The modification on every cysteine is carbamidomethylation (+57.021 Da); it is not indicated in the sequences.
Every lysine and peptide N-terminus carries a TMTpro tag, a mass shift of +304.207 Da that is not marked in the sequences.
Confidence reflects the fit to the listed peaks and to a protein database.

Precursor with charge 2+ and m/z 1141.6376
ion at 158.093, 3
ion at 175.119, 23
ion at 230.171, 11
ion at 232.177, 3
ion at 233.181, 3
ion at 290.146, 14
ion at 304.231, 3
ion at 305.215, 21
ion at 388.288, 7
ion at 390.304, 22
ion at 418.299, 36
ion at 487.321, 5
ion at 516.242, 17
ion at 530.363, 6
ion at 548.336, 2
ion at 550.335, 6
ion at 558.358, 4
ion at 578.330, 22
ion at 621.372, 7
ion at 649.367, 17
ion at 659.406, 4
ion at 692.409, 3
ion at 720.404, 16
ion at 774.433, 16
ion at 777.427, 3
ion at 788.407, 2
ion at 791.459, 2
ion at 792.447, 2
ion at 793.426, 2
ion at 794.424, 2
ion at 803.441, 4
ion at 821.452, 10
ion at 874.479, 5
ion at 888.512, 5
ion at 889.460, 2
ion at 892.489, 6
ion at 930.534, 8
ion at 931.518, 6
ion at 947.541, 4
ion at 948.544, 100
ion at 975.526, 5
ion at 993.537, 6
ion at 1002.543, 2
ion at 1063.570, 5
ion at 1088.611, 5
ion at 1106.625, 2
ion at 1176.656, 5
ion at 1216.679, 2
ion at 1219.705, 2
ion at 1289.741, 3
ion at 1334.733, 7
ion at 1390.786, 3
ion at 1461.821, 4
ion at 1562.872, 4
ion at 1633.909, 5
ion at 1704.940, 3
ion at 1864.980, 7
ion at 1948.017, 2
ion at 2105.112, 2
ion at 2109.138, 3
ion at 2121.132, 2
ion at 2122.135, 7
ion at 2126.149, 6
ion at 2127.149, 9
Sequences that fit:
  LCAATATILDKPEDR (confident)
Formula: C86[13C]14H170N22[15N]4O31S | Error: +0.4 ppm | Intensity explained: 82% | Bond coverage: 13 of 14 | Protein: D-dopachrome decarboxylase (Ddt, P80254) | Residues: 23-37 | Protein's organism: Rattus norvegicus | Measured neutral mass: 2281.261 Da
Fragment annotation: [(175.119, "y1"), (290.146, "y2"), (516.242, "y4"), (948.544, "y5"), (1063.570, "y6"), (1176.656, "y7"), (1289.741, "y8"), (1390.786, "y9"), (1461.821, "y10"), (1562.872, "y11"), (1633.909, "y12"), (1704.940, "y13"), (1864.980, "y14"), (418.299, "b1"), (578.330, "b2"), (649.367, "b3"), (720.404, "b4"), (821.452, "b5"), (892.489, "b6"), (993.537, "b7"), (1106.625, "b8"), (1219.705, "b9"), (1334.733, "b10"), (158.093, "y1-NH3"), (930.534, "y5-H2O"), (931.518, "y5-NH3"), (803.441, "b5-H2O"), (874.479, "b6-H2O"), (975.526, "b7-H2O"), (1088.611, "b8-H2O"), (390.304, "a1"), (550.335, "a2"), (621.372, "a3"), (692.409, "a4"), (530.363, "internal KP"), (548.336, "internal DK"), (659.406, "internal KPE"), (774.433, "internal DKPE"), (305.215, "cleaved tag")]

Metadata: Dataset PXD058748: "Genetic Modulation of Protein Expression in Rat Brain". Material from Rattus norvegicus was analysed. Experimental condition: material: whole brain. Digestion was done with trypsin. Spectra from Orbitrap Fusion, fragmentation method HCD.